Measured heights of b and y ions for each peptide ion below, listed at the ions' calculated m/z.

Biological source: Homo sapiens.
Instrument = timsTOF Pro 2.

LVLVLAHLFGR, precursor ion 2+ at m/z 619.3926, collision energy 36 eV
213.160 11 b2
326.244 52 b3
379.209 48 y3
425.312 61 b4
492.293 72 y4
629.352 92 y5
700.389 56 y6
813.473 67 y7
912.541 100 y8
1006.645 23 b9
1025.625 65 y9

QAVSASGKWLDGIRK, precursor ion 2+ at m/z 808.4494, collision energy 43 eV
299.171 58 b3
386.203 24 b4
457.241 90 b5
1015.605 37 y8
1072.626 50 y9
1143.579 29 b11
1159.658 24 y10
1230.695 13 y11
1317.727 100 y12
1469.786 80 b14

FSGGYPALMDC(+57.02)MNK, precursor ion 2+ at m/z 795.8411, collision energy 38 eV
349.151 12 b4
392.196 41 y3
512.214 29 b5
552.227 47 y4
667.254 64 y5
680.304 58 b7
793.388 47 b8
798.294 52 y6
911.378 36 y7
924.428 23 b9
982.415 28 y8
1039.455 18 b10
1079.468 100 y9
1199.486 12 b11
1299.553 41 y11
1356.574 38 y12

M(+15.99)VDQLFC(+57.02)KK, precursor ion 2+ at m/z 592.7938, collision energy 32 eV
247.111 100 b2
435.238 69 y3
582.307 100 y4
603.281 71 b5
695.391 36 y5
750.349 9 b6
823.449 51 y6
938.476 69 y7
1037.545 53 y8

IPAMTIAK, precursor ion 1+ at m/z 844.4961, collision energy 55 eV
211.144 66 b2
218.150 58 y2
282.181 35 b3
413.222 52 b4
432.282 46 y4
514.269 39 b5
563.322 38 y5
627.353 35 b6
634.359 38 y6
698.391 55 b7
731.412 100 y7

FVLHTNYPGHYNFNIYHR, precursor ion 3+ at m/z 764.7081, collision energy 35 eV
360.228 77 b3
588.325 56 y4
598.335 37 b5
702.368 46 y5
709.342 72 y11(2+)
712.378 7 b6
790.873 100 y12(2+)
875.441 41 b7
898.419 74 y14(2+)
963.480 44 y7

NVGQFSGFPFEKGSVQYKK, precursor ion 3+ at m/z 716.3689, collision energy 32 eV
399.199 37 b4
469.277 47 y8(2+)
546.267 65 b5
655.859 58 y11(2+)
729.393 47 y12(2+)
757.904 71 y13(2+)
801.420 100 y14(2+)
874.954 47 y15(2+)
937.547 39 y8
938.983 50 y16(2+)
967.494 95 y17(2+)
1066.589 33 y9
1310.710 36 y11

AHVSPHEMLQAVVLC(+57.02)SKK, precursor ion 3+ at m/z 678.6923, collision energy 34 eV
445.203 61 b8(2+)
522.270 7 y4
565.774 100 b10(2+)
601.293 30 b11(2+)
635.354 47 y5
650.827 48 b12(2+)
700.361 70 b13(2+)
734.423 35 y6
833.491 55 y7
889.398 6 b8
904.528 32 y8
913.487 77 y16(2+)
1032.587 54 y9
1145.671 30 y10

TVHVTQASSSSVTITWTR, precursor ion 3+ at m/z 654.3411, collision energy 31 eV
338.182 50 b3
369.201 53 b7(2+)
412.717 41 b8(2+)
437.251 57 b4
456.233 72 b9(2+)
462.246 33 y3
525.783 52 y9(2+)
563.294 100 y4
666.357 46 b6
676.378 94 y5
737.394 21 b7
777.425 99 y6
824.426 27 b8
876.494 39 y7
911.458 63 b9
963.526 22 y8
1050.558 40 y9

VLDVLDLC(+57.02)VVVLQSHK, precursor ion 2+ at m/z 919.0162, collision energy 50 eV
328.187 6 b3
371.204 48 y3
427.255 36 b4
499.262 33 y4
540.339 48 b5
612.346 43 y5
655.366 55 b6
711.415 61 y6
768.450 58 b7
810.483 100 y7
909.552 7 y8
928.481 52 b8
1027.549 29 b9
1069.582 39 y9
1182.666 38 y10
1225.686 35 b11
1297.693 17 y11
1410.777 16 y12
1509.846 39 y13

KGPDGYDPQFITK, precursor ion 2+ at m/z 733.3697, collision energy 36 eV
361.245 55 y3
398.203 8 b4
508.313 31 y4
618.288 42 b6
733.315 100 b7
733.424 69 y6
848.451 10 y7
958.427 4 b9
1011.515 34 y8
1068.536 33 y9
1105.495 35 b10
1218.579 30 b11

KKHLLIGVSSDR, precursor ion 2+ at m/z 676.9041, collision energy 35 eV
377.178 67 y3
394.256 100 b3
507.340 24 b4
563.278 57 y5
620.300 97 y6
620.424 67 b5
733.384 63 y7
846.468 63 y8
959.552 72 y9
1096.611 40 y10